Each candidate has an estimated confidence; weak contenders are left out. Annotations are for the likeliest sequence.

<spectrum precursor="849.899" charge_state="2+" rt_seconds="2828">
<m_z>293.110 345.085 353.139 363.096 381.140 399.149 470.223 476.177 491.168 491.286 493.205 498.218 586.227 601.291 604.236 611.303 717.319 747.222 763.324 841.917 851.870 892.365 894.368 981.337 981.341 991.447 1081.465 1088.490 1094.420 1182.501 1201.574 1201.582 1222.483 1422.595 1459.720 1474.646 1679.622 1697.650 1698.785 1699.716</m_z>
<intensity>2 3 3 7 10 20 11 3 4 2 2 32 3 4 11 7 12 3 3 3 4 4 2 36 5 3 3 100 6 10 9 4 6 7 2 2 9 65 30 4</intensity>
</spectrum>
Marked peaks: b4-18 (381.140) | b4 (399.149) | a5 (470.223) | b5 (498.218) | y9(2+) (601.291) | b6 (611.303) | y5 (763.324) | y6 (892.365) | y7 (991.447) | y8 (1088.490) | y9 (1201.582) | p (1698.785)
First choice: (-17.03)-QESAVIPVEC(+57.02)HYQR (0.90)
PTMs: cyclisation to pyroglutamate on the N-terminus and carbamidomethylation on C10
Elemental formula: C73H111N21O24S
Calculated mass: 1697.7832 Da
Explained intensity: 50%
Cleavages seen: 6 of 13
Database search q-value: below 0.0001
Source protein: Zona pellucida sperm-binding protein 3 (zp3b, A0A6P6JSI6)
Observed mass: 1697.783 Da
Residues whose order the peaks leave open: Q1-A4, C10-R14

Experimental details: The proteins underwent trypsin digestion. The spectra were recorded on timsTOF Pro.